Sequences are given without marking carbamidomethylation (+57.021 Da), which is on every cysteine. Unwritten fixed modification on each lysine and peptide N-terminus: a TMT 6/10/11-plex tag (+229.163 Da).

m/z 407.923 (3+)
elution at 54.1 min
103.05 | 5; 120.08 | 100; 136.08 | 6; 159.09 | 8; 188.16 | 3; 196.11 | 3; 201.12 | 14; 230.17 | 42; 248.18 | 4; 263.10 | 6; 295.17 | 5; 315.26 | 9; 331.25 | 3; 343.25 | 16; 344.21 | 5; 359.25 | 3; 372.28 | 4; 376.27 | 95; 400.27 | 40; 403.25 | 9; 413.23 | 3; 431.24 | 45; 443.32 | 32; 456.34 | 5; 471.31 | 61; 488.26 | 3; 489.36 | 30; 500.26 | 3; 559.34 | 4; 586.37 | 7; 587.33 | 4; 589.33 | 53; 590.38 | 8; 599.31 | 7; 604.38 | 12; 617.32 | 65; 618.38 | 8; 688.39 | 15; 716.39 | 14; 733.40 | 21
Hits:
#1 LGAFDLK | confident
Mods: only the fixed ones; Molecular formula: C52[13C]8H98N10[15N]2O14; Theoretical neutral mass: 1220.7535 Da; Matched intensity: 63%; Bonds covered: 6 of 6; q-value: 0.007; Neutral mass: 1220.747 Da
Peak identities:
103.05 | 5 "?"; 120.08 | 100 "imm F"; 136.08 | 6 "?"; 159.09 | 8 "?"; 188.16 | 3 "?"; 196.11 | 3 "?"; 201.12 | 14 "?"; 230.17 | 42 "tag ion"; 248.18 | 4 "?"; 263.10 | 6 "int FD"; 295.17 | 5 "?"; 315.26 | 9 "a1+"; 331.25 | 3 "?"; 343.25 | 16 "b1+"; 344.21 | 5 "?"; 359.25 | 3 "y1-NH3+"; 372.28 | 4 "a2+"; 376.27 | 95 "y1+"; 400.27 | 40 "b2+"; 403.25 | 9 "?"; 413.23 | 3 "?"; 431.24 | 45 "?"; 443.32 | 32 "a3+"; 456.34 | 5 "?"; 471.31 | 61 "b3+"; 488.26 | 3 "?"; 489.36 | 30 "y2+"; 500.26 | 3 "?"; 559.34 | 4 "?"; 586.37 | 7 "y3-H2O+"; 587.33 | 4 "?"; 589.33 | 53 "?"; 590.38 | 8 "a4+"; 599.31 | 7 "?"; 604.38 | 12 "y3+"; 617.32 | 65 "?"; 618.38 | 8 "b4+"; 688.39 | 15 "?"; 716.39 | 14 "?"; 733.40 | 21 "b5+"

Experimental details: The sample under study is from Mus musculus. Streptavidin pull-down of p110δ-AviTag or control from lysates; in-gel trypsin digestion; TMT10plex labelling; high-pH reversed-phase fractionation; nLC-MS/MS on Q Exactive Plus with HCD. Experimental condition: material: CD4+ T cell blasts; extract: streptavidin affinity purification; mixed: p110δ-AviTag vs control pull-down, unstimulated vs TCR-stimulated. Proteins were cut into peptides with trypsin. Setup: Q Exactive Plus, HCD.